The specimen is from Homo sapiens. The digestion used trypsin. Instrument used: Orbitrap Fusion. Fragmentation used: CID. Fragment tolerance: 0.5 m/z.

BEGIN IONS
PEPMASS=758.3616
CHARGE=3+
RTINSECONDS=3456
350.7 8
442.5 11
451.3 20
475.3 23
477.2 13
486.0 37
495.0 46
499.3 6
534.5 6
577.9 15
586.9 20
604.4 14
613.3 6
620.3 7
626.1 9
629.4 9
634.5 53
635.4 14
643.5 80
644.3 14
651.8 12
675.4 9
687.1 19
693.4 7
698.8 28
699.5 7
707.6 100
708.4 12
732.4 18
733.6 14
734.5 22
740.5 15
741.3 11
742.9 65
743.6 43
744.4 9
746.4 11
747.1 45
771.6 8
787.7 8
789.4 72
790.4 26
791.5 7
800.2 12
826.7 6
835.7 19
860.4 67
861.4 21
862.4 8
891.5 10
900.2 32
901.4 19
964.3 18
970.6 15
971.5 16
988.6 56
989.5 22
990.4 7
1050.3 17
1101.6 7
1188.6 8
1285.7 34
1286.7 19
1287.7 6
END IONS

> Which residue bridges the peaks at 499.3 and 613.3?
The residue mass of asparagine (N) is 114.0, which matches the gap of 114.0.

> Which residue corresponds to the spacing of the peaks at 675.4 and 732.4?
The spacing comes out at 57.0. That corresponds to glycine (G), residue mass 57.0.

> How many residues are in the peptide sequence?
It contains 21 residues.

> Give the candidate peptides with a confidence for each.
(+304.21)-GHNSSNSPSLQAGGAEGAGDR, secure

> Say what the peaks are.
475.3 y5; 604.4 y6; 675.4 y7; 732.4 y8; 789.4 y9; 860.4 y10; 1101.6 y12; 1188.6 y13; 687.1 y15^2; 787.7 y17^2; 499.3 b2; 613.3 b3; 350.7 b4^2; 451.3 b6^2; 586.9 b9^2; 707.6 b11^2; 742.9 b12^2; 771.6 b13^2; 800.2 b14^2; 835.7 b15^2; 900.2 b16^2; 964.3 b18^2; 1050.3 b20^2; 486.0 y11-H2O^2 or b7-H2O^2; 495.0 y11^2 or b7^2; 634.5 b10-H2O^2 or y14-H2O^2; 643.5 y14^2 or b10^2; 970.6 b7-H2O or y11-H2O; 971.5 b7-NH3 or y11-NH3; 988.6 y11 or b7; 1285.7 b10 or y14; 790.4 y9 13C; 861.4 y10 13C

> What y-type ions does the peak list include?
y5, y6, y7, y8, y9, y10, y12, y13, y15 and y17.

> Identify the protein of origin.
Isoform 6 of Ankyrin repeat and KH domain-containing protein 1 (ANKHD1, Q8IWZ3-6), residues 2592 to 2612.

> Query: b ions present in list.
b2, b3, b4, b6, b9, b11, b12, b13, b14, b15, b16, b18 and b20.